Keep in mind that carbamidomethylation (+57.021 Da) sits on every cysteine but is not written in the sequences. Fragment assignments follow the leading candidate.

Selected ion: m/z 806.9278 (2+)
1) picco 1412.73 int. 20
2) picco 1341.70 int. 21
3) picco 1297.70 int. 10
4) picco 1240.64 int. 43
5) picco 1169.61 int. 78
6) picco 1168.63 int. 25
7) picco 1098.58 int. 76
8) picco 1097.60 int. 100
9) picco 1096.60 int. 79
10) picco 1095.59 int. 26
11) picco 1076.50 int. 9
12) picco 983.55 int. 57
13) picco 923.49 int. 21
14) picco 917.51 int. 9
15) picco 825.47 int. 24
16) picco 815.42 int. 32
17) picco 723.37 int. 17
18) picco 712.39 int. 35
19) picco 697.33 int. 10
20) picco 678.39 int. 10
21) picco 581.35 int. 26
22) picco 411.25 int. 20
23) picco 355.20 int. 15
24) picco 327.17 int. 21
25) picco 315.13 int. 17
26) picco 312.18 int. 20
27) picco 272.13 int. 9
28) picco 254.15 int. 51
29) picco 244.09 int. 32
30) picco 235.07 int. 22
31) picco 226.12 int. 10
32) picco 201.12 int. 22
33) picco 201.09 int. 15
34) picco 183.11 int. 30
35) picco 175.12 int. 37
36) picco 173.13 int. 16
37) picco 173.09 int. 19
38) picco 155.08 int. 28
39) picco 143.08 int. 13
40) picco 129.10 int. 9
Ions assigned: y1+ (175.12) | y2+ (312.18) | y3+ (411.25) | y5+ (581.35) | y6+ (712.39) | y7+ (825.47) | y9+ (983.55) | y10+ (1098.58) | y11+ (1169.61) | y12+ (1240.64) | y13+ (1341.70) | y14+ (1412.73) | b2+ (201.12) | b2-H2O+ (183.11) | b3-H2O+ (254.15) | b4-H2O+ (355.20) | a2+ (173.13) | internal AA (143.08) | internal TA-H2O (155.08) | internal TA (173.09) | internal ADG (244.09) | internal AADG (315.13)
Leading candidate: VTATAADGTIMGLVHR - 99%
Mods: none; Theoretical neutral mass: 1611.8403 Da; Precursor error: +0.5 ppm; Protein's organism: Paracoccus denitrificans; Observed mass: 1611.841 Da

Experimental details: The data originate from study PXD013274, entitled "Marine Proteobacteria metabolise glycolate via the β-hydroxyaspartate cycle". The biological source of the sample is Paracoccus denitrificans PD1222. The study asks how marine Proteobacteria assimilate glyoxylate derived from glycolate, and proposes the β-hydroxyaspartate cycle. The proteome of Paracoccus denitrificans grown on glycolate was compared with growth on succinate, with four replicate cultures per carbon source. Conditions of this sample: strain: PD1222; material: cells; time: mid-exponential phase; extract: SDS lysate, tryptic peptides (SP3). The protein sample was treated with trypsin for digestion. Mass spectrometer used: Q Exactive.